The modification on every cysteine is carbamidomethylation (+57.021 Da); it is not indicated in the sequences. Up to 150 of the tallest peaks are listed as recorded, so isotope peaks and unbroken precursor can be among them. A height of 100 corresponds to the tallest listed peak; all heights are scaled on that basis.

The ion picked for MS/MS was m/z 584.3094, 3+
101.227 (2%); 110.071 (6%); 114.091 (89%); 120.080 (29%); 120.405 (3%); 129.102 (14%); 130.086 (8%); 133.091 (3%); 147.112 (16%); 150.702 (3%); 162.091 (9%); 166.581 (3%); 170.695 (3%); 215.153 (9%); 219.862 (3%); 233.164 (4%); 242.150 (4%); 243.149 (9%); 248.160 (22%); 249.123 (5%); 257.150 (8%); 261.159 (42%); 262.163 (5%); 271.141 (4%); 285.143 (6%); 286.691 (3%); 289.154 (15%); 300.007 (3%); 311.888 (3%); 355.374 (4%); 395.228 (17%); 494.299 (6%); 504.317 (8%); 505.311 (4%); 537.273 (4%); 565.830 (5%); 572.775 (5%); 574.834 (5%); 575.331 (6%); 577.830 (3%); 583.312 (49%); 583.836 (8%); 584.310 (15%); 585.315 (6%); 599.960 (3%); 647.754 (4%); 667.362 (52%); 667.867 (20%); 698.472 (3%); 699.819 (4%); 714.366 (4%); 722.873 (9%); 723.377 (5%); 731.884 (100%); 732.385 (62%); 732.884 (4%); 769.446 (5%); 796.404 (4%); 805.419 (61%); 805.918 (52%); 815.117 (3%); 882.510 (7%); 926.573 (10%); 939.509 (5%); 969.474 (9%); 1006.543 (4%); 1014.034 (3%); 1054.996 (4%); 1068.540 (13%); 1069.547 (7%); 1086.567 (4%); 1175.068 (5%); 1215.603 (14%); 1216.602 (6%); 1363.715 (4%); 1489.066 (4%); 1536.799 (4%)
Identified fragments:
147.112 y1
248.160 y2
395.228 y3
494.299 y4
667.362 y12++
731.884 y13++
805.419 y14++
289.154 b2
572.775 b10++
129.102 y1-H2O
130.086 y1-NH3
722.873 y13-H2O++
271.141 b2-H2O
114.091 a1
261.159 a2
584.310 precursor+++
249.123 internal FT
120.080 imm. F
262.163 a2 M+1
667.867 y12++ M+1
723.377 y13-H2O++ M+1
732.385 y13++ M+1
732.884 y13++ M+2
805.918 y14++ M+1
Candidates, best first:
- (+42.01)-VFEGNRPTNSIVFTK (very strong, 99%)
Mods: acetylation on the N-terminus | Monoisotopic mass: 1749.9050 Da | Matched intensity: 67% | Bonds covered: 8 of 14 | Taxon: Homo sapiens | Precursor neutral mass: 1749.906 Da | Residues whose order the peaks leave open: G4-S10

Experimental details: Taxonomy: Homo sapiens. Proteins were digested with trypsin. MS/MS fragmentation: HCD.